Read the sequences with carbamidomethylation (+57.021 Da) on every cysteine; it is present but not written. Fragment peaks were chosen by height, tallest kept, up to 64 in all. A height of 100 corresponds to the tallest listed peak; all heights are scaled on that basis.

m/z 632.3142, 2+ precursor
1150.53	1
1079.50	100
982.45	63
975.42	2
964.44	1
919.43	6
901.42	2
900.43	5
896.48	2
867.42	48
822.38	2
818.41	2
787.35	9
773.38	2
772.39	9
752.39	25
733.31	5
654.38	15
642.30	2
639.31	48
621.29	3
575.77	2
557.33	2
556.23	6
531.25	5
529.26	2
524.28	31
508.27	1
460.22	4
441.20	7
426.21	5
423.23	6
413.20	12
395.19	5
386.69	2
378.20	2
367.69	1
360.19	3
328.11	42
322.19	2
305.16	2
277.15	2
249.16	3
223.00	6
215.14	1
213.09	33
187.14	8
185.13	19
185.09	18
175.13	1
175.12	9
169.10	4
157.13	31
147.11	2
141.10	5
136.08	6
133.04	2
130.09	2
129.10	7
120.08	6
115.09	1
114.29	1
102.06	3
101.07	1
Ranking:
* IAPDDIDTTFR 0.99
Chemical formula: C55H86N14O20; Precursor mass error: -0.3 ppm; Explained intensity: 78%; Bonds covered: 10 of 10; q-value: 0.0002; Precursor neutral mass: 1262.614 Da
Marked peaks:
1150.53	1 "y10"
1079.50	100 "y9"
982.45	63 "y8"
975.42	2 "unassigned"
964.44	1 "y8-H2O"
919.43	6 "unassigned"
901.42	2 "unassigned"
900.43	5 "unassigned"
896.48	2 "unassigned"
867.42	48 "y7"
822.38	2 "unassigned"
818.41	2 "unassigned"
787.35	9 "unassigned"
773.38	2 "unassigned"
772.39	9 "unassigned"
752.39	25 "y6"
733.31	5 "unassigned"
654.38	15 "unassigned"
642.30	2 "unassigned"
639.31	48 "y5"
621.29	3 "y5-H2O"
575.77	2 "y10^2+"
557.33	2 "unassigned"
556.23	6 "int. PDDID"
531.25	5 "y9-H2O^2+"
529.26	2 "unassigned"
524.28	31 "y4"
508.27	1 "unassigned"
460.22	4 "unassigned"
441.20	7 "int. PDDI"
426.21	5 "unassigned"
423.23	6 "y3"
413.20	12 "unassigned"
395.19	5 "unassigned"
386.69	2 "unassigned"
378.20	2 "unassigned"
367.69	1 "y6-H2O^2+"
360.19	3 "unassigned"
328.11	42 "int. PDD"
322.19	2 "y2"
305.16	2 "y2-NH3"
277.15	2 "unassigned"
249.16	3 "unassigned"
223.00	6 "unassigned"
215.14	1 "unassigned"
213.09	33 "int. PD"
187.14	8 "unassigned"
185.13	19 "b2"
185.09	18 "int. PD-CO"
175.13	1 "unassigned"
175.12	9 "y1"
169.10	4 "int. AP"
157.13	31 "a2"
147.11	2 "unassigned"
141.10	5 "int. AP-CO"
136.08	6 "unassigned"
133.04	2 "unassigned"
130.09	2 "unassigned"
129.10	7 "unassigned"
120.08	6 "immonium F"
115.09	1 "unassigned"
114.29	1 "unassigned"
102.06	3 "unassigned"
101.07	1 "unassigned"

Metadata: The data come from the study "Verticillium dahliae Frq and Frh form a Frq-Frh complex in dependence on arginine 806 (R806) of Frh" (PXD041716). Organism: Verticillium dahliae JR2. The proteins were cleaved with trypsin. Source instrument: Q Exactive HF. Multiply charged fragments may be listed at their singly charged m/z, since the data were charge-deconvoluted.